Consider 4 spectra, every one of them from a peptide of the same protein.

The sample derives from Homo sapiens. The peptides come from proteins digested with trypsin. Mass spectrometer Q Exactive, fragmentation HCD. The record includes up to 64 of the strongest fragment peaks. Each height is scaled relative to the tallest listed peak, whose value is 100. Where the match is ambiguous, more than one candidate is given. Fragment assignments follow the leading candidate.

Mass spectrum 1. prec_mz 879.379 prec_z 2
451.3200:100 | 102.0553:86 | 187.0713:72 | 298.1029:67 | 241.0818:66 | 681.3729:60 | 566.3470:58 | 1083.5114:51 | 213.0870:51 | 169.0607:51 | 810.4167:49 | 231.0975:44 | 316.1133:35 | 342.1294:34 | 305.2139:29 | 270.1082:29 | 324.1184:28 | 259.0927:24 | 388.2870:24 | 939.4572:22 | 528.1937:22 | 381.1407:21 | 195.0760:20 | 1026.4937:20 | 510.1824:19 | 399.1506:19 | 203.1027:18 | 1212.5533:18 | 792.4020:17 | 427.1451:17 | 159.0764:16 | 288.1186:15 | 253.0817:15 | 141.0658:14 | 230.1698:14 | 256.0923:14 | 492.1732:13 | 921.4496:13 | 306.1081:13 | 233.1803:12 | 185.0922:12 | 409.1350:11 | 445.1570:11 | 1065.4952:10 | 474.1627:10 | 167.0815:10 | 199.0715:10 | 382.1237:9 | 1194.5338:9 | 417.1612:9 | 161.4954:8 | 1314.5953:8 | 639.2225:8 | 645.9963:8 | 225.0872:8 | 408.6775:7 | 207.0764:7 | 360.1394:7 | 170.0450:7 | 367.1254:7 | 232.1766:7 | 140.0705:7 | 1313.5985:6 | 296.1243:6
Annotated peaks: 451.3200 is y1 +K(tmtpro), 566.3470 is y2 +D, 681.3729 is y3 +D, 810.4167 is y4 +E, 939.4572 is y5 +E, 1026.4937 is y6 +S, 1083.5114 is y7 +G, 1212.5533 is y8 +E, 1313.5985 is y9 +T, 187.0713 is b2 +EG, 316.1133 is b3 +E, 445.1570 is b4 +E, 792.4020 is y4-18, 921.4496 is y5-18, 1065.4952 is y7-18, 1194.5338 is y8-18, 169.0607 is b2-18, 298.1029 is b3-18, 427.1451 is b4-18, 528.1937 is b5-18, 102.0553 is a1, 159.0764 is a2, 288.1186 is a3, 417.1612 is a4, 203.1027 is ET-28 internal, 213.0870 is ET-18 internal, 231.0975 is ET internal, 241.0818 is EE-18 internal, 259.0927 is EE internal, 342.1294 is EET-18 internal, 360.1394 is EET internal, 305.2139 is cleaved tag, 1314.5953 is y9 M+1
Match: EGEETEGSEEDDK(tmtpro), 99%

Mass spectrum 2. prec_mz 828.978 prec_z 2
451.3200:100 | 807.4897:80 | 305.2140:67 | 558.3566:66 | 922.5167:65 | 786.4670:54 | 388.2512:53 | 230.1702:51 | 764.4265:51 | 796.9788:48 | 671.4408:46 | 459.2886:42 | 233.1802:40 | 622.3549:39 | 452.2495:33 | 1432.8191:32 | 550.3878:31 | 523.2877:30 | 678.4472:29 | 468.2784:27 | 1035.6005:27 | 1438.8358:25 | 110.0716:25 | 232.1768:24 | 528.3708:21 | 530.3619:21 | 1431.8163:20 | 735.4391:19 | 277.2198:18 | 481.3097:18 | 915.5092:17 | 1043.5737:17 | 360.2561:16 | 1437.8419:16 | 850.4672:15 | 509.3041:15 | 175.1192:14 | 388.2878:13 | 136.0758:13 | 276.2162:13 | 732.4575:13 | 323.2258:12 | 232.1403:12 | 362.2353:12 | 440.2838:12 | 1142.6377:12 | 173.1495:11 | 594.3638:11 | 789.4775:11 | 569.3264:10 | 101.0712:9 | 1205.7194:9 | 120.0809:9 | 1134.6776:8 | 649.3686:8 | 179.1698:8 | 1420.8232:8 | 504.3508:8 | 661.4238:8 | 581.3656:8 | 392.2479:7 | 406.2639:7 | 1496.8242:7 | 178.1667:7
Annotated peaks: 451.3200 is y1 +K(tmtpro), 550.3878 is y2 +V, 678.4472 is y3 +Q, 807.4897 is y4 +E, 922.5167 is y5 +N(deam), 1035.6005 is y6 +L, 1134.6776 is y7 +V, 452.2495 is b1 +(tmtpro)-M(ox), 523.2877 is b2 +A, 622.3549 is b3 +V, 735.4391 is b4 +L, 850.4672 is b5 +N(deam), 661.4238 is y3-17, 789.4775 is y4-18, 509.3041 is y6-18^2, 459.2886 is b2-64, 558.3566 is b3-64, 671.4408 is b4-64, 786.4670 is b5-64, 915.5092 is b6-64, 1043.5737 is b7-64, 1142.6377 is b8-64, 594.3638 is a3, 796.9788 is prec-64^2, 101.0712 is immonium Q, 305.2140 is cleaved tag
Match: (tmtpro)-M(ox)AVLN(deam)EQVK(tmtpro), 99%

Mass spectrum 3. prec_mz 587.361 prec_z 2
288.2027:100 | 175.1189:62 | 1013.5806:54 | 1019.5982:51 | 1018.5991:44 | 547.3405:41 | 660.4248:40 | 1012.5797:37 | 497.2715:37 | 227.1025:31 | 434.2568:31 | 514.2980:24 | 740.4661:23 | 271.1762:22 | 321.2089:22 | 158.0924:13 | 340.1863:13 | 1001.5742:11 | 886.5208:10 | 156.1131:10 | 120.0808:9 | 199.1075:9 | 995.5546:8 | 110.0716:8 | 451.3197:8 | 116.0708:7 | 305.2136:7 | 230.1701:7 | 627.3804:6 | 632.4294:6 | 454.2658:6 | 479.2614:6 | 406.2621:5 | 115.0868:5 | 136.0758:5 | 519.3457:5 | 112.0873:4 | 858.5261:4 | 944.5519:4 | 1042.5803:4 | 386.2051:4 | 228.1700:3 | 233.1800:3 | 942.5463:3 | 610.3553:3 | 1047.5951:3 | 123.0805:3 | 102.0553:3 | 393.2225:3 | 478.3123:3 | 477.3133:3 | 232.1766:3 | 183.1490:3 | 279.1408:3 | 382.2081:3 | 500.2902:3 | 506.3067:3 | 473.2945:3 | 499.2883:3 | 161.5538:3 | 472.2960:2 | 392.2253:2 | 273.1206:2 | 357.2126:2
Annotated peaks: 175.1189 is y1 +R, 288.2027 is y2 +I, 514.2980 is y4 +PE, 627.3804 is y5 +L, 740.4661 is y6 +L, 434.2568 is b1 +(tmtpro)-E, 547.3405 is b2 +L, 660.4248 is b3 +L, 886.5208 is b5 +PE, 158.0924 is y1-17, 271.1762 is y2-17, 497.2715 is y4-17, 610.3553 is y5-17, 406.2621 is a1, 519.3457 is a2, 632.4294 is a3, 858.5261 is a5, 199.1075 is PE-28 internal, 227.1025 is PE internal, 340.1863 is LPE internal, 102.0553 is immonium E, 112.0873 is immonium R-17, 305.2136 is cleaved tag
Match: (tmtpro)-ELLPEIR, 95%

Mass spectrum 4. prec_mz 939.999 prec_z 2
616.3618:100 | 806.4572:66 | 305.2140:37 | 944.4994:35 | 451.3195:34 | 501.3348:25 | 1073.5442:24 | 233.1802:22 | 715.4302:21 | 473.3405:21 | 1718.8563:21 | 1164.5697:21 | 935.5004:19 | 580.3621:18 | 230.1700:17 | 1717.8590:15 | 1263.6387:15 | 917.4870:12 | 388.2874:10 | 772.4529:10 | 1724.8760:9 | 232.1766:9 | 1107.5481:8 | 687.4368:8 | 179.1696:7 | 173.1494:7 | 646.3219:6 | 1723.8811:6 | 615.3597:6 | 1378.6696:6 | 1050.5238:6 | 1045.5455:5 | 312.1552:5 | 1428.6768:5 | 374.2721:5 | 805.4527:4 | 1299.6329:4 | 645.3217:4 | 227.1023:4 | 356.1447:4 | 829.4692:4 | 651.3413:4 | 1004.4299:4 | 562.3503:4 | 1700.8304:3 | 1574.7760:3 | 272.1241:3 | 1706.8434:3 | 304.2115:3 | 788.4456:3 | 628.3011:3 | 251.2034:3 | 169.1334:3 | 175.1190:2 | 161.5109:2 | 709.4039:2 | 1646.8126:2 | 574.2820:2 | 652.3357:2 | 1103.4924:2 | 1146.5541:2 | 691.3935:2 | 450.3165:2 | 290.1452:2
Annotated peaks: 451.3195 is y1 +K(tmtpro), 580.3621 is y2 +E, 709.4039 is y3 +E, 806.4572 is y4 +P, 935.5004 is y5 +E, 1050.5238 is y6 +D, 1107.5481 is y7 +G, 1164.5697 is y8 +G, 1263.6387 is y9 +V, 1378.6696 is y10 +D, 501.3348 is b2 +(tmtpro)-PV, 616.3618 is b3 +D, 715.4302 is b4 +V, 772.4529 is b5 +G, 829.4692 is b6 +G, 944.4994 is b7 +D, 1073.5442 is b8 +E, 1299.6329 is b10 +PE, 1428.6768 is b11 +E, 562.3503 is y2-18, 691.3935 is y3-18, 788.4456 is y4-18, 917.4870 is y5-18, 1146.5541 is y8-18, 374.2721 is a1, 473.3405 is a2, 687.4368 is a4, 1045.5455 is a8, 227.1023 is EP internal, 272.1241 is DVG internal, 356.1447 is EPE internal, 305.2140 is cleaved tag
Match: (tmtpro)-PVDVGGDEPEEK(tmtpro), 99%

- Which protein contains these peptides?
  Nuclear autoantigenic sperm protein (NASP, P49321).

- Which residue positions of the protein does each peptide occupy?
  PVDVGGDEPEEK (306-317), EGEETEGSEEDDK (473-485), MAVLNEQVK (618-626), ELLPEIR (644-650).

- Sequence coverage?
  5%, that is 41 of 788 residues.